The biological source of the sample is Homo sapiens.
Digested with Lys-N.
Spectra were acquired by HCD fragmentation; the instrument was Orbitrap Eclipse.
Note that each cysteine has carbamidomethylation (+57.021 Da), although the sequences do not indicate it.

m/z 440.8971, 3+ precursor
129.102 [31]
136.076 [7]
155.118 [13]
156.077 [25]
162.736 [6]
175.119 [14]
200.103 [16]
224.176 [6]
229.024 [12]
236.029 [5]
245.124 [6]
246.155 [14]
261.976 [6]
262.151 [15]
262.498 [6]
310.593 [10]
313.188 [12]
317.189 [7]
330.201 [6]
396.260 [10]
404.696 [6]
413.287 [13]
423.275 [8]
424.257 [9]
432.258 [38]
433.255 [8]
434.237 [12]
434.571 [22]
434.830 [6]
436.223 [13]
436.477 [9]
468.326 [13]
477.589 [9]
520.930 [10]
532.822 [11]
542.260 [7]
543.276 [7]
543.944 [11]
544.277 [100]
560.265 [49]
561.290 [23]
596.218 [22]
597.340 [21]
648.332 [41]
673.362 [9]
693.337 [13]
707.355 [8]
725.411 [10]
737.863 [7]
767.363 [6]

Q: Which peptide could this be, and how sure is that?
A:
1. KSTQDLSEGISR - confident, 99%

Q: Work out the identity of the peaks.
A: 544.277 [y5-NH3], 560.265 [b5], 648.332 [y6], 432.258 [y4], 561.290 [y5], 262.151 [y2], 175.119 [y1], 673.362 [b6], 542.260 [b5-H2O], 245.124 [y2-NH3]